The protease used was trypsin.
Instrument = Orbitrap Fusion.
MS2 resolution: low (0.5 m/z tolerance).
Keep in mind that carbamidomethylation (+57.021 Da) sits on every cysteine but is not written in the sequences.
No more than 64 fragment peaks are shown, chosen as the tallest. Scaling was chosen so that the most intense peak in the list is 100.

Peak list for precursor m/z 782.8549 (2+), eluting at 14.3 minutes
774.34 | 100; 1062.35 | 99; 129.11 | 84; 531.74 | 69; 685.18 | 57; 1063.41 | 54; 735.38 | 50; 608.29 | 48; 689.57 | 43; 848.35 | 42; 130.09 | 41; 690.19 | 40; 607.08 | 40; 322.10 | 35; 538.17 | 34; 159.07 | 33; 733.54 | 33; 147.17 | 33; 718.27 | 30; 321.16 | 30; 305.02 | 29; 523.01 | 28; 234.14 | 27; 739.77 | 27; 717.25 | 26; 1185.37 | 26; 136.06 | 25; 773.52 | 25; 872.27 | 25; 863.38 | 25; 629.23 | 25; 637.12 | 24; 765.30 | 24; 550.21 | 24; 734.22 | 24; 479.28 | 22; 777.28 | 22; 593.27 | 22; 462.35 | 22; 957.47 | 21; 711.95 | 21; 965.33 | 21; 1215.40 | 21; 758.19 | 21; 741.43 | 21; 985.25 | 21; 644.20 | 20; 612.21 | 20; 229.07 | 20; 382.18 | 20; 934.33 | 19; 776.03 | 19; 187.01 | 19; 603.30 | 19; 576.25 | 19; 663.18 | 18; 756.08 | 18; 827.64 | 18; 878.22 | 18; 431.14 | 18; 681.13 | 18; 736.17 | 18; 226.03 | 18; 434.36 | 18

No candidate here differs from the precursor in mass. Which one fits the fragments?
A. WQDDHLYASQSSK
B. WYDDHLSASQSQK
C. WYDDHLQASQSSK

The answer is C, WYDDHLQASQSSK.

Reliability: 0.99
Peak annotations: y(1)-H2O+ 129.11 | immonium Y 136.06 | y(1)+ 147.17 | y(2)+ 234.14 | y(3)+ 321.16 | a(2)+ 322.10 | y(11)++ 608.29 | y(12)++ 690.19 | b(5)+ 717.25 | y(7)+ 735.38 | y(8)+ 848.35